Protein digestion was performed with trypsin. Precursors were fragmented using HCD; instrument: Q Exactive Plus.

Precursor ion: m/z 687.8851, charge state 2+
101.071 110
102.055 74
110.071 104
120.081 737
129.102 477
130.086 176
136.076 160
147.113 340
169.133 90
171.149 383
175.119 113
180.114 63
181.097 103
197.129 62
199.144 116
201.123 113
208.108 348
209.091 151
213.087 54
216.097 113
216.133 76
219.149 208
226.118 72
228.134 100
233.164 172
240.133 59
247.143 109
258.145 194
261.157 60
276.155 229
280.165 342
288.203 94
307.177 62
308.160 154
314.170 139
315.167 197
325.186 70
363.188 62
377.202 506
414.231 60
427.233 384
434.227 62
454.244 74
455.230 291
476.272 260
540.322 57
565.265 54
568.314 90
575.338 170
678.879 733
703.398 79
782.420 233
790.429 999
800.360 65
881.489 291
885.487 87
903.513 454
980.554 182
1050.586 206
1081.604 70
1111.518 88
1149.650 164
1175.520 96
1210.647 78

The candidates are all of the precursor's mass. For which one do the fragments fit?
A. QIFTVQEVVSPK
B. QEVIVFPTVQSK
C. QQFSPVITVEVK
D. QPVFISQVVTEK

Choose D, QPVFISQVVTEK. Tally of matched b and y ions: 2 for A, 1 for B, 2 for C and 12 for D.

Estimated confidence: almost certain
Fragment annotation: y1 147.11; y2 276.16; y3 377.20; y4 476.27; y5 575.34; y6 703.40; y7 790.43; y8 903.51; y9 1050.59; y10 1149.65; b2 226.12; b3 325.19; y1-H2O 129.10; y1-NH3 130.09; y2-H2O 258.15; b2-H2O 208.11; b2-NH3 209.09; b3-H2O 307.18; b3-NH3 308.16; b4-H2O 454.24; b4-NH3 455.23; b5-NH3 568.31; b7-H2O 782.42; b8-H2O 881.49; b9-H2O 980.55; b10-H2O 1081.60; b11-H2O 1210.65; a1 101.07; precursor-H2O++ 678.88; internal PV-CO 169.13; internal PV 197.13; internal IS 201.12; internal SQ 216.10; internal VF-CO 219.15; internal QV 228.13; internal FI-CO 233.16; internal VF 247.14; internal FI 261.16; internal SQV 315.17; internal SQVV 414.23; imm E 102.06; imm F 120.08
Apparently also in the isolation window: VVDLM[Oxidation]AYMASKE, 2+, precursor 686.83. Ions: b2 199.14; b3 314.17; y3 363.19; y4 434.23; y5 565.27